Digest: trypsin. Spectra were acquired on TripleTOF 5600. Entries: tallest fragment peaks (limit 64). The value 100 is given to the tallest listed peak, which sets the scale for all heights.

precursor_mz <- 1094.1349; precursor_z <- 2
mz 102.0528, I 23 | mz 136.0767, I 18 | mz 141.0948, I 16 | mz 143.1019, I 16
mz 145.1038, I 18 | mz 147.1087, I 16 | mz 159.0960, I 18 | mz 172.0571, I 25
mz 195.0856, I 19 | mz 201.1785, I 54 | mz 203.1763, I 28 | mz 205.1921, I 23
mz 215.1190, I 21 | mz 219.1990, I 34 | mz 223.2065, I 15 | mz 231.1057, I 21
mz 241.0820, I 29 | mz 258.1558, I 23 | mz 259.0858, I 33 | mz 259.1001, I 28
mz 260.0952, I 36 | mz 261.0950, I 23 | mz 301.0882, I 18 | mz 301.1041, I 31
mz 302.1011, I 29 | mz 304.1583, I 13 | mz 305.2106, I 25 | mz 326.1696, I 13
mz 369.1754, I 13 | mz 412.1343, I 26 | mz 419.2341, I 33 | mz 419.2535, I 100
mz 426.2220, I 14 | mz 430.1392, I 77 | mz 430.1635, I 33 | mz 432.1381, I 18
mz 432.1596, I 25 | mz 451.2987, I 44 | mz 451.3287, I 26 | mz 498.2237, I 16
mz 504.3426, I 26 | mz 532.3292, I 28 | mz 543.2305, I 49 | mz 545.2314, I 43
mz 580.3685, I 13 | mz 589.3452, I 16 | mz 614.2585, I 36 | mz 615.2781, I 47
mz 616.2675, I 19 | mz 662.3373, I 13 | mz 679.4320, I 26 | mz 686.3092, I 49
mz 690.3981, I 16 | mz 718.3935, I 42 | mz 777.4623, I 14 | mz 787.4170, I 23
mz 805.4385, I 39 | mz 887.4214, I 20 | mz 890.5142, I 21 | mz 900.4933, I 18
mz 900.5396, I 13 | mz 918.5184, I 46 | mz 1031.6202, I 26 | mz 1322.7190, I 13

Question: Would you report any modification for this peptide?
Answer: Yes, the peptide bears an iTRAQ 8-plex tag on the N-terminus and an iTRAQ 8-plex tag on K13.

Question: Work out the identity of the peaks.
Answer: 419.2535 [b1+], 918.5184 [b6+], 718.3935 [b4+], 805.4385 [b5+], 532.3292 [b2+], 679.4320 [y3+], 1031.6202 [b7+], 504.3426 [a2+], 305.2106 [whole tag], 787.4170 [b5-H2O+], 136.0767 [immonium Y], 900.4933 [b6-H2O+], 580.3685 [y2+], 1322.7190 [b9+]

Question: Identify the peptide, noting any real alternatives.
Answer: (itraq8)-NIGESILYQWVEK(itraq8) (near certain)

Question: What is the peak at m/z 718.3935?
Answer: The peak at m/z 718.3935 comes from b4+, that is, the first 4 residues (NIGE), charge 1+.

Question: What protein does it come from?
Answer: Protein IMPACT (Impact, Q5GFD9), residues 96 to 108.

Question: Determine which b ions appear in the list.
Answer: b1, b2, b4, b5, b6, b7 and b9.